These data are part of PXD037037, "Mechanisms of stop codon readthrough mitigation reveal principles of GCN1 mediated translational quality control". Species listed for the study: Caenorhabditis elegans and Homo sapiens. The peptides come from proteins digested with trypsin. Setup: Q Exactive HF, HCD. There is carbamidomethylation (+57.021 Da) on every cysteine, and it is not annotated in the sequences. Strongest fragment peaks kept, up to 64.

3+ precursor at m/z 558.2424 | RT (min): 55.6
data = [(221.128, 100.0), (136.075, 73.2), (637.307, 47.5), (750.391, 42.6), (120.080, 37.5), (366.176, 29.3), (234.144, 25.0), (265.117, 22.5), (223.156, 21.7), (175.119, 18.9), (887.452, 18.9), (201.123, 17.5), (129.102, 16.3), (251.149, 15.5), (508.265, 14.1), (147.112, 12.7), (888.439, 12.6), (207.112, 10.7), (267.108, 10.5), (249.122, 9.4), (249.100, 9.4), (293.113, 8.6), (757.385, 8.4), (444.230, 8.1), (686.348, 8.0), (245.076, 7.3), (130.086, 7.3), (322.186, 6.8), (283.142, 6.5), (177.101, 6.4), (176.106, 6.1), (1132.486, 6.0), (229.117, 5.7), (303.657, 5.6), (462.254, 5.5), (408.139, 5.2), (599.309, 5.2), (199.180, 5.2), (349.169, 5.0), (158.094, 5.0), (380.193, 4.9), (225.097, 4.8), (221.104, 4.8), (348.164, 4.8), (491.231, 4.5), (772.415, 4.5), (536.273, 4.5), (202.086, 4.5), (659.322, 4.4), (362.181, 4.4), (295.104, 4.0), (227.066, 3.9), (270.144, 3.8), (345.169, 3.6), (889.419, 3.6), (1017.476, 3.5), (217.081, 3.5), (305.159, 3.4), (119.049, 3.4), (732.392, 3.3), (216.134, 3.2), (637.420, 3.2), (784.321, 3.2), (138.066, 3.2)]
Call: TFYEDEMASHLDSK [very strong]
Theoretical neutral mass: 1671.7087 Da
Mass error: -2.0 ppm
Matched intensity: 55%
From protein: A-kinase anchor protein 8-like (AKAP8L, Q9ULX6)
Position in protein: 398-411
Protein's organism: Homo sapiens
Measured neutral mass: 1671.705 Da
Stretches of unproven order: T1-F2, Y3-E4
Peak identities: [(147.112, "y1"), (234.144, "y2"), (349.169, "y3"), (462.254, "y4"), (599.309, "y5"), (686.348, "y6"), (757.385, "y7"), (888.439, "y8"), (1017.476, "y9"), (1132.486, "y10"), (249.122, "b2"), (129.102, "y1-H2O"), (130.086, "y1-NH3"), (216.134, "y2-H2O"), (221.128, "a2"), (217.081, "ED-CO internal"), (223.156, "HL-CO internal"), (225.097, "SH internal"), (227.066, "ED-H2O internal"), (245.076, "ED internal"), (251.149, "HL internal"), (265.117, "YE-CO internal"), (293.113, "YE internal"), (408.139, "YED internal"), (120.080, "Imm-F"), (136.075, "Imm-Y")]
Likely co-fragmented peptide: VEHIEWFR [z=2] - y1 175.119, b2 229.117, y2 322.186, b3 366.176, y3 508.265, y4 637.307, y5 750.391, y6 887.452